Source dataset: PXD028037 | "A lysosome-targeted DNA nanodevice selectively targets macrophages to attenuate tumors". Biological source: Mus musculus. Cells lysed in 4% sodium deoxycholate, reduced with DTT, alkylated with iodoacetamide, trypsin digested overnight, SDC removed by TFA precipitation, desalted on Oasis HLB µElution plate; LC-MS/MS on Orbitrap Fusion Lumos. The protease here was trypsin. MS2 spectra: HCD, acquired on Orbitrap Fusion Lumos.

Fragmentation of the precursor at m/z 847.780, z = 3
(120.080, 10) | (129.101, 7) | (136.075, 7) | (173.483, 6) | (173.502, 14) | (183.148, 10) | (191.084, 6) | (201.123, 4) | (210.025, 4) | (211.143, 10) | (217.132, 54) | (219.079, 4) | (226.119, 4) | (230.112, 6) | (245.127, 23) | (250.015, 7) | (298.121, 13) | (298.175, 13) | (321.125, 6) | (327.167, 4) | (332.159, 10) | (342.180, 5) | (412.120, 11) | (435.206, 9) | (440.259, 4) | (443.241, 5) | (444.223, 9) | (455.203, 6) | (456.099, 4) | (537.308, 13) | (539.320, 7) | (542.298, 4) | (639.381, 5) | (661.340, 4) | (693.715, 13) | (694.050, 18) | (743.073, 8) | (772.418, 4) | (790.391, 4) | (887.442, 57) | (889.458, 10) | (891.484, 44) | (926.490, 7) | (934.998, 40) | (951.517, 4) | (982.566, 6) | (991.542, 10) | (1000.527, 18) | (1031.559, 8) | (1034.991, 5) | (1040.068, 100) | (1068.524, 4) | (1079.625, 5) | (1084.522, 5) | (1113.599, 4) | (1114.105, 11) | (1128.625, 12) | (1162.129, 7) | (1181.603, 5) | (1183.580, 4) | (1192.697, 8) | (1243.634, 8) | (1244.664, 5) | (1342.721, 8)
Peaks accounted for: 120.080 -> F immonium; 183.148 -> int. PL-CO; 191.084 -> a2; 201.123 -> int. LS; 211.143 -> int. PL; 217.132 -> int. PF-CO; 219.079 -> b2; 230.112 -> int. AAS; 245.127 -> int. PF; 298.121 -> b3-H2O; 298.175 -> int. PLS; 327.167 -> int. SPAA; 332.159 -> int. SPF; 342.180 -> int. PFP; 444.223 -> y7²⁺; 539.320 -> int. PAASIV; 542.298 -> int. PFPLS; 661.340 -> y5; 790.391 -> y6; 887.442 -> y7; 891.484 -> y16²⁺; 926.490 -> y17-NH3²⁺; 934.998 -> y17²⁺; 991.542 -> y18²⁺; 1000.527 -> y8; 1031.559 -> y19-NH3²⁺; 1040.068 -> y19²⁺; 1068.524 -> b11-H2O; 1113.599 -> y20²⁺; 1114.105 -> y20²⁺ isotope; 1128.625 -> y9; 1162.129 -> y21²⁺; 1181.603 -> b12-H2O; 1243.634 -> y10; 1342.721 -> y11
Likeliest peptide: MSPFPLSPAASIVDKLPEC(+57.02)VINR
Estimated probability: 99%
Theoretical neutral mass: 2540.3131 Da; Explained intensity: 72%; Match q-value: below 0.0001; Protein: Rho GTPase-activating protein 10 (Arhgap10, Q6Y5D8); Taxon: Mus musculus; Residues the ladder does not order: M1-S2, P8-I12, C19-R23